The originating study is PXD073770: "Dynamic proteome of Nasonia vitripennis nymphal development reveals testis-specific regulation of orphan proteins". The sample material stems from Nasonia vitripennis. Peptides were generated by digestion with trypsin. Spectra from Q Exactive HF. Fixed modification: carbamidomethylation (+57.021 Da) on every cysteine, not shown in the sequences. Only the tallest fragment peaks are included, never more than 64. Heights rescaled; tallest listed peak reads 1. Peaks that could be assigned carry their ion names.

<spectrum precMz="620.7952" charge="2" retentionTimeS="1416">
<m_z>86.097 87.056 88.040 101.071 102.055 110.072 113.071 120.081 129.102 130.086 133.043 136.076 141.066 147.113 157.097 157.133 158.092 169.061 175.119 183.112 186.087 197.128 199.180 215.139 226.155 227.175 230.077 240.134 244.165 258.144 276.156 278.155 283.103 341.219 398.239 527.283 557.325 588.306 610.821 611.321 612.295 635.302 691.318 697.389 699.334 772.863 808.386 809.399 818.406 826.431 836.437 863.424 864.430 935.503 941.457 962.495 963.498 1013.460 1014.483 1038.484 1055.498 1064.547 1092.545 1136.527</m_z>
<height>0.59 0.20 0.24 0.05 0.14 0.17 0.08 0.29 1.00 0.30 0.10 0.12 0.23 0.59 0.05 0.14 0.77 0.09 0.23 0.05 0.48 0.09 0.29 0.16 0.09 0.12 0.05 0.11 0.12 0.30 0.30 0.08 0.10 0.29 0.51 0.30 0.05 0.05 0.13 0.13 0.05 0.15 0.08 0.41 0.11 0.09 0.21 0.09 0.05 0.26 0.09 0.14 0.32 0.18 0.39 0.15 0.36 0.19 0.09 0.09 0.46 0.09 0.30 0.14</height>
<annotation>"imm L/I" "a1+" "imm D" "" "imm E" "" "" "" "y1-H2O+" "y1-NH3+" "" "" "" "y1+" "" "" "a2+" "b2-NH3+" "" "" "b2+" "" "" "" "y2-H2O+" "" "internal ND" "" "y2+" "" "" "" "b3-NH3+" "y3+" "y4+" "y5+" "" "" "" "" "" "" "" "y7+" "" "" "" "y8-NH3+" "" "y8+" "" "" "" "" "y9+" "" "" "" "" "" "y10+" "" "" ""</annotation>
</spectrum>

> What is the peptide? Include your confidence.
NANDEGIEGPPK, almost certain, 99%